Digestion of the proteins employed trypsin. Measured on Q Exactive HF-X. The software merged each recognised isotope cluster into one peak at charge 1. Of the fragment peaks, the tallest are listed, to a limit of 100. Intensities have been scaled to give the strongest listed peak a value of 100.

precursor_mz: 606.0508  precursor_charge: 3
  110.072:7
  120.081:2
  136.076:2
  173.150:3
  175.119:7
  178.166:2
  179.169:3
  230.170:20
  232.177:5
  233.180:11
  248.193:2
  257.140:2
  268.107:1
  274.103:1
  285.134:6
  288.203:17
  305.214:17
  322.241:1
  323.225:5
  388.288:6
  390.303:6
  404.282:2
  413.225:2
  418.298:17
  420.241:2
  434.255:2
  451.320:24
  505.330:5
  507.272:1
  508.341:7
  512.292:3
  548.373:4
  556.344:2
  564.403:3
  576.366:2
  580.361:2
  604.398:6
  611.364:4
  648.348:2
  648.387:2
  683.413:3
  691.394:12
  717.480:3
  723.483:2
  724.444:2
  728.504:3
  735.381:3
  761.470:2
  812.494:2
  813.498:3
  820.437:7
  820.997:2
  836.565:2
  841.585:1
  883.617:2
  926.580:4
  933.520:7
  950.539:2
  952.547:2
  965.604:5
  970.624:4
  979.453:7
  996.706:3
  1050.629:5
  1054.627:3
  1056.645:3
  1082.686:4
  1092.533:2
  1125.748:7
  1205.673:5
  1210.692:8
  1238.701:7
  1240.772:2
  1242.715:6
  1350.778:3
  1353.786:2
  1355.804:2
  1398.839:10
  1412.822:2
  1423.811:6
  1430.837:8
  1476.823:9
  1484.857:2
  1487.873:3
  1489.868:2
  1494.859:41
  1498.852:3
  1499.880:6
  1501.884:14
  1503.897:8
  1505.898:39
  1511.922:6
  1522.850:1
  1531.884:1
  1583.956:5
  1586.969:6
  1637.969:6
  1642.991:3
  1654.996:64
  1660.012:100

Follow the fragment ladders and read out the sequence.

A neutral mass of 1815.131 Da follows from the precursor at m/z 606.0508 with charge 3+.

Series: y; read from: C-terminus; start: water plus a proton (19.018):
y1 451.320: +432.302 = K(+304.21)
y2 883.617: +432.297 = K(+304.21)
y3 996.706: +113.089 = L/I
y4 1125.748: +129.042 = E
y5 1240.772: +115.024 = D
y7 1398.839: +158.067 = tentatively A + S, or G + T, order unknown
Subtract the last y ion from the whole peptide (MH+): 417.30 = L/I with the terminal +304.21

b series, N-terminal residue first, counted from a proton (1.007):
b1 418.298: +417.291 = L/I with the terminal +304.21
b2 505.330: +87.032 = S
b3 576.366: +71.036 = A
b4 691.394: +115.028 = D
b5 820.437: +129.043 = E
b6 933.520: +113.083 = L/I
Remaining mass between the last b ion and MH+ - H2O: 864.61 = a gap consistent with K(+304.21) + K(+304.21)

Assigned peptide [TMTpro]-LSADELK[TMTpro]K[TMTpro], theoretical mass 1815.129 Da. The ladders do not distinguish L from I.

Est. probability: 0.99
Fragment matches: cleaved tag at 305.214; a1 at 390.303; b1 at 418.298; y1 at 451.320; b2 at 505.330; a3 at 548.373; b3 at 576.366; b7++ at 683.413; b4 at 691.394; b5 at 820.437; y2 at 883.617; b6 at 933.520; y3 at 996.706; y4 at 1125.748; y5 at 1240.772; y7 at 1398.839